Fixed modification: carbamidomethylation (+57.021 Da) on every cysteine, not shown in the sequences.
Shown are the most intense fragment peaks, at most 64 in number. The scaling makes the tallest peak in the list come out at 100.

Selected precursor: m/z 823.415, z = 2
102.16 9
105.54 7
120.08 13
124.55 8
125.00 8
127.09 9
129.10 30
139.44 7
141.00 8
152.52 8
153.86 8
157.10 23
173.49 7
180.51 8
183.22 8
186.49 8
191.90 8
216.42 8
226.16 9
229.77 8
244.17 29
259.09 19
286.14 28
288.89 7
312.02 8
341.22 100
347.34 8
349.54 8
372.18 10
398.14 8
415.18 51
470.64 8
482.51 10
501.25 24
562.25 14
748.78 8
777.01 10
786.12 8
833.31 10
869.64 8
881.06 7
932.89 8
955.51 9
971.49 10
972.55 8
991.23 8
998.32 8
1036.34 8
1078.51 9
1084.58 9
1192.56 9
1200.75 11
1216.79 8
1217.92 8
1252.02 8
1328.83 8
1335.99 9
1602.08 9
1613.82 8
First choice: [+43.0058]-IEEFLEEVLCPPK, probability 0.99
Calculated mass: 1644.8069 Da
Intensity explained: 50%
Source protein: Chloride intracellular channel protein 4 (CLIC4, Q9Y696)
Species: Homo sapiens
Order not fixed by the main ion series: E6-L9, P12-K13
Assignments: 244.17 [y2] | 341.22 [y3] | 501.25 [y4] | 971.49 [y8] | 1084.58 [y9] | 157.10 [b1] | 286.14 [b2] | 415.18 [b3] | 562.25 [b4] | 226.16 [y2-H2O] | 129.10 [a1] | 259.09 [internal EE] | 372.18 [internal LEE] | 120.08 [immonium F]

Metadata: The sample under study is from Homo sapiens. The sample: clinical group: histologically normal; time: adult; material: kidney; extract: basic reversed-phase peptide fractionation; method: basic reversed-phase fractionation, LTQ Orbitrap Velos; fraction: 13. Protease: trypsin. Fragmentation was done with HCD.